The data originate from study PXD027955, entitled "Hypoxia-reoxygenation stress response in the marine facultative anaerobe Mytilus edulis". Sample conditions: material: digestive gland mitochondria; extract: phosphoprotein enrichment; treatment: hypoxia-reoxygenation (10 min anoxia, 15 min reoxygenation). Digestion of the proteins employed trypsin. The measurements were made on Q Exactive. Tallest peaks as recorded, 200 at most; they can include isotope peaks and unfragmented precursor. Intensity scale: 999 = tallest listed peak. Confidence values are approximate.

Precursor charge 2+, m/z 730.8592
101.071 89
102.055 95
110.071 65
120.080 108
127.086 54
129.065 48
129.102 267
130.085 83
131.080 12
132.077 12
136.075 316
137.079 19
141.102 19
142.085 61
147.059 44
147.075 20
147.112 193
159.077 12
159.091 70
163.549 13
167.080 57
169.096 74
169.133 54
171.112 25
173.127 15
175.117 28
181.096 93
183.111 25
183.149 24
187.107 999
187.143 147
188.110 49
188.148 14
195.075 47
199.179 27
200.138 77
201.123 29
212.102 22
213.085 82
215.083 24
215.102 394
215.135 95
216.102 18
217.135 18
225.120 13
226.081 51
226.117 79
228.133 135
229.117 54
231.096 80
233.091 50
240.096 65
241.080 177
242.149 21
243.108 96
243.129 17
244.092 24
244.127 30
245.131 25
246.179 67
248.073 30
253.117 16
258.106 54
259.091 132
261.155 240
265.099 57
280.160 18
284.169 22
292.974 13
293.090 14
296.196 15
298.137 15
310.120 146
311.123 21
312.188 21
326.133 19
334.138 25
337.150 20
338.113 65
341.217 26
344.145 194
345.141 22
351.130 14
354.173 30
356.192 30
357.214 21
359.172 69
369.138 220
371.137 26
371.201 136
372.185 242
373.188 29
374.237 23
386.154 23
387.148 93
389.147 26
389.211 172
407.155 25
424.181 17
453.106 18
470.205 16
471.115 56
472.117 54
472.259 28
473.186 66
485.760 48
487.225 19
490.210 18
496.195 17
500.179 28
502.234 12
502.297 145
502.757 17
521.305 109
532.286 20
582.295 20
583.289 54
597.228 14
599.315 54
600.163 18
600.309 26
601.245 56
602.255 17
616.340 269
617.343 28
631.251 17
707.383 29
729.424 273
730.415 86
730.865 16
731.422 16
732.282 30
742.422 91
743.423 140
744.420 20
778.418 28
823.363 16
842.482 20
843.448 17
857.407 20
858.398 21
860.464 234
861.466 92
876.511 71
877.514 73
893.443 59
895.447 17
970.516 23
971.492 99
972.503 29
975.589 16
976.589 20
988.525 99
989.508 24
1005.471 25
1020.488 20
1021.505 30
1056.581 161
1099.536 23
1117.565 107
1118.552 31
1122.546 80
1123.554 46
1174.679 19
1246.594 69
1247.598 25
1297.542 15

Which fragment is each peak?
m/z 101.071: Imm-Q
m/z 102.055: Imm-E
m/z 129.102: y1-H2O
m/z 130.085: y1-NH3
m/z 147.112: y1
m/z 187.107: a2
m/z 188.110: a2 M+1
m/z 200.138: LN-CO internal
m/z 201.123: VE-CO internal
m/z 215.102: b2
m/z 217.135: ML-CO internal
m/z 228.133: LN internal
m/z 229.117: VE internal
m/z 231.096: EE-CO internal
m/z 240.096: EQ-H2O internal
m/z 241.080: EE-H2O internal
m/z 242.149: IQ internal
m/z 243.108: QN internal
m/z 244.127: y2-NH3
m/z 245.131: ML internal
m/z 258.106: EQ internal
m/z 259.091: EE internal
m/z 261.155: y2
m/z 326.133: b3-H2O
m/z 341.217: LNI internal
m/z 344.145: b3
m/z 356.192: NIQ internal
m/z 359.172: MLN internal
m/z 369.138: EEQ-H2O internal
m/z 371.137: EQM-H2O internal
m/z 371.201: y3-H2O
m/z 372.185: y3-NH3
m/z 373.188: QML internal
m/z 387.148: EEQ internal
m/z 389.147: EQM internal
m/z 389.211: y3
m/z 472.259: MLNI internal
m/z 473.186: b4
m/z 502.234: EQML internal
m/z 502.297: y4
m/z 599.315: y5-NH3
m/z 601.245: b5
m/z 616.340: y5
m/z 617.343: y5 M+1
m/z 860.464: y7
m/z 861.466: y7 M+1
m/z 971.492: y8-NH3
m/z 972.503: y8-NH3 M+1
m/z 988.525: y8
m/z 1117.565: y9

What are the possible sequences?
- DVEEQMLNIQNK (99%)

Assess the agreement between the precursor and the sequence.
m/z calculated: 730.8561. Resulting error: +4.2 ppm.

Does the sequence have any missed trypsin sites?
The peptide contains none.

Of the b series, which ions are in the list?
b2, b3, b4 and b5.